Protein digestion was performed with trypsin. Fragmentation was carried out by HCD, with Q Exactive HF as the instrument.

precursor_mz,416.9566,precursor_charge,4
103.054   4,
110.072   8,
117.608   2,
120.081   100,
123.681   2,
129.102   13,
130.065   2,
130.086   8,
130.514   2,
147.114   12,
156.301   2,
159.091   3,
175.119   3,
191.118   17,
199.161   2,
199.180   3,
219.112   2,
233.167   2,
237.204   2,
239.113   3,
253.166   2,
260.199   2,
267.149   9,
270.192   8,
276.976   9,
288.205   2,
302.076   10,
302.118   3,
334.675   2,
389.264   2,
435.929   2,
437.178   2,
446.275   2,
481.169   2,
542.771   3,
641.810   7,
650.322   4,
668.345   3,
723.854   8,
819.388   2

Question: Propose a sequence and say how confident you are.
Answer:
#1 AFFNTHKEEDWLK (confidence 0.99)

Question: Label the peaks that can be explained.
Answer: 120.08 [F immonium]; 191.12 [a2]; 129.10 [y1-H2O]; 147.11 [y1]; 110.07 [H immonium]; 130.09 [y1-NH3]; 723.85 [y11++]; 641.81 [y10-NH3++]; 650.32 [y10++]; 159.09 [W immonium]; 542.77 [y8++]; 239.11 [internal TH]; 446.28 [y3]; 260.20 [y2]; 819.39 [y6]; 219.11 [b2]